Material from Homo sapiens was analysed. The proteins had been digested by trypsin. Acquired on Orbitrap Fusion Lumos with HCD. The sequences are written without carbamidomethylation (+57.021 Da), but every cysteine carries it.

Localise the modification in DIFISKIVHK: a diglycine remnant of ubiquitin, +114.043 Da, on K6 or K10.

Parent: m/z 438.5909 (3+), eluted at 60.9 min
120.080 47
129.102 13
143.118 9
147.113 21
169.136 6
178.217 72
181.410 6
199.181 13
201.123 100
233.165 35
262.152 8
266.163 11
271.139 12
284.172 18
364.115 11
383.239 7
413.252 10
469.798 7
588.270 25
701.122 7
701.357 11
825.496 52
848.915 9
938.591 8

The modification is placed on K6, which gives DIFISK[GG]IVHK. y1 at 147.113, y2 at 284.172 and y3 at 383.239: consistent with K6, not with K10.

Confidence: 99%
Fragment annotation: a2 (201.123); y6 (825.496); imm F (120.080); y1 (147.113); y2 (284.172); y1-H2O (129.102); y2-H2O (266.163); y6(2+) (413.252); y7 (938.591); y7(2+) (469.798); y3 (383.239)